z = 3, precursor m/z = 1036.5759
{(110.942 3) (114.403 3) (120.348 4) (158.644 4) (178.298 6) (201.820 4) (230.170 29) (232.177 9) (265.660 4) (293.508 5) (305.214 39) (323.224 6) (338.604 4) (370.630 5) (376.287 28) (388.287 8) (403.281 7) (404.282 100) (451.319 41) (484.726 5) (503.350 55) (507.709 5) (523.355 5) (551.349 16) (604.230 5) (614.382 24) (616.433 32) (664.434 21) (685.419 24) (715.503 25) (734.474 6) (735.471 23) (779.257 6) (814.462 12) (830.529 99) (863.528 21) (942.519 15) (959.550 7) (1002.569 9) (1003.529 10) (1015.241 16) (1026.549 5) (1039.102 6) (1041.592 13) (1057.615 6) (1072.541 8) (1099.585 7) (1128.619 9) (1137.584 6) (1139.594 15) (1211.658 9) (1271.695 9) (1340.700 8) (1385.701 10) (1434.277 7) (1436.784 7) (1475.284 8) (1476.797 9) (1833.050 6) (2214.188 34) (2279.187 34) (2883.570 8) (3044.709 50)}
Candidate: [TMTpro]-VVIVDPETNK[TMTpro]EM[Oxidation]SVQEAYK[TMTpro]
Probability: 99%
Precursor error: +0.5 ppm
Explained intensity: 60%
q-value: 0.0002
Species: Mus musculus
Observed mass: 3106.706 Da
Peak annotations:
- 305.214: whole tag
- 376.287: a1+
- 404.282: b1+
- 451.319: y1+
- 503.350: b2+
- 614.382: y2+
- 616.433: b3+
- 685.419: y3+
- 715.503: b4+
- 814.462: y4+
- 830.529: b5+
- 942.519: y5+
- 1003.529: internal PETNK[TMTpro]E
- 1015.241: parent-CH4SO+++
- 1026.549: y12++
- 1041.592: y6+
- 1128.619: y7+
- 1139.594: y14++
- 1211.658: y8-CH4SO+
- 1340.700: y9-CH4SO+
- 1833.050: b11+
- 2214.188: y14-CH4SO+

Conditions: Taxon: Mus musculus. Recorded for this sample: strain: C57BL/6J; genotype: wild type; mixed in run: ages 6, 15, 24 and 30 months. Digestion enzyme: trypsin. Mass spectrometer used: Orbitrap Fusion Lumos.